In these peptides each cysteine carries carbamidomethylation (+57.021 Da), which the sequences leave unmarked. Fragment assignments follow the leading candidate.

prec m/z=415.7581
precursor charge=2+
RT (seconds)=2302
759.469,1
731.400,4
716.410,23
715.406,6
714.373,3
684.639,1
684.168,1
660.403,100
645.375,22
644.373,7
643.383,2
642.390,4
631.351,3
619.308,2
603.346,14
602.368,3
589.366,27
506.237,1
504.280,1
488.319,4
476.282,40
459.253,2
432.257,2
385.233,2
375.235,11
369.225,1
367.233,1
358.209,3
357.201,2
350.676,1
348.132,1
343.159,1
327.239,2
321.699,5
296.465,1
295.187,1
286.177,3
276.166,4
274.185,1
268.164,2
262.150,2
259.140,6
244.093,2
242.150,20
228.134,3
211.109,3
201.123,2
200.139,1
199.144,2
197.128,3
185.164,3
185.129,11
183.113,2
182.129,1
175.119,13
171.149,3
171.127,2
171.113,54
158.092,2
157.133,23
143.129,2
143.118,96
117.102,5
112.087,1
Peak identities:
112.087: R-17 immonium
143.118: a2
157.133: AL-28 internal
158.092: y1-17
171.113: b2
175.119: y1
183.113: TV-18 internal
185.129: AL internal
201.123: TV internal
242.150: b3
259.140: y2-17
268.164: ALT-18 internal
276.166: y2
286.177: ALT internal
295.187: y5(2+)
321.699: y6-18(2+)
358.209: y3-17
375.235: y3
459.253: y4-17
476.282: y4
589.366: y5
642.390: y6-18
660.403: y6
759.469: y7
Rank 1: AVALTVTR
Chance of being right: 0.99
PTMs: none | Formula: C36H67N11O11 | Calculated monoisotopic mass: 829.5022 Da | Mass error: -0.6 ppm | Intensity explained: 75% | Precursor neutral mass: 829.502 Da | Residues whose order the peaks leave open: none
Likely also present: VQDLLSR (2+, m/z 415.74): b2 228.134, y2 262.150, b3 343.159, y4 488.319, y5 603.346, y6 731.400

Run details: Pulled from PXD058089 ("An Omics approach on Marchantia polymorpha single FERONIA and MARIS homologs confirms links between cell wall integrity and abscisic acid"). Species sampled: Marchantia polymorpha. Conditions of this sample: run type: fraction series; material: thallus with rhizoids; pooled conditions: Tak-1, Tak-2, Mpfer-1, Mpmri-1; extract: strong cation exchange fractionation; fraction: SCX fraction 6. Digestion was done with trypsin. For these measurements the instrument was Q Exactive Plus and fragmentation was done by HCD.